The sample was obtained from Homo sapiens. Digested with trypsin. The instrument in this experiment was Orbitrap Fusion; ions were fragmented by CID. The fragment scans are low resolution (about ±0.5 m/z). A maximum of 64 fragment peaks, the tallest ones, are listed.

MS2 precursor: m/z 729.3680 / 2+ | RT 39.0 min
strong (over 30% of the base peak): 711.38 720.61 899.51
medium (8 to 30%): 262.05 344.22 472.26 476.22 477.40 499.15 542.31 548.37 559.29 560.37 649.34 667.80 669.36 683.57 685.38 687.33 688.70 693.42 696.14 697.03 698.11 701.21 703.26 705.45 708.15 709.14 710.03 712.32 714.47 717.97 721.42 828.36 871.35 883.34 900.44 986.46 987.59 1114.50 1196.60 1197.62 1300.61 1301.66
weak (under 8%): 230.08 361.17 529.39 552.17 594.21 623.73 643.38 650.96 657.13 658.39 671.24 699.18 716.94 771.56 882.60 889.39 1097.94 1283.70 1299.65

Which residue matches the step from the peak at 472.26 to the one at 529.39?
Peak-to-peak difference 57.13; matches glycine (G), residue mass 57.02.

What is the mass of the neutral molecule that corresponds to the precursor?
Result 1456.721 Da; calc: (m/z − 1.00728) × 2.

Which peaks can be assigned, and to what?
720.61 -> precursor-H2O²⁺; 899.51 -> b7; 262.05 -> y2; 669.36 -> y7-H2O; 559.29 -> y5; 986.46 -> y10; 1196.60 -> b10; 900.44 -> b7 M+1; 687.33 -> y7; 542.31 -> y5-NH3; 987.59 -> y10 M+1; 344.22 -> b1; 1197.62 -> b10 M+1; 828.36 -> b6; 472.26 -> b2; 1114.50 -> y11; 560.37 -> y5 M+1; 771.56 -> b5; 643.38 -> b4; 529.39 -> b3; 1283.70 -> b11

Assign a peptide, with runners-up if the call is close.
(tmt)-NQGNQGAPAESR
Chance of being right: 0.99

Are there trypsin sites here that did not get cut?
No, none.

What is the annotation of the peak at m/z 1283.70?
Peak m/z 1283.70 -> b11: the first 11 residues (NQGNQGAPAES), charge 1+.

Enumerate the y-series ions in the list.
y2, y5, y7, y10 and y11.

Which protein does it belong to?
Protocadherin-12 (PCDH12, Q9NPG4), residues 828 to 839.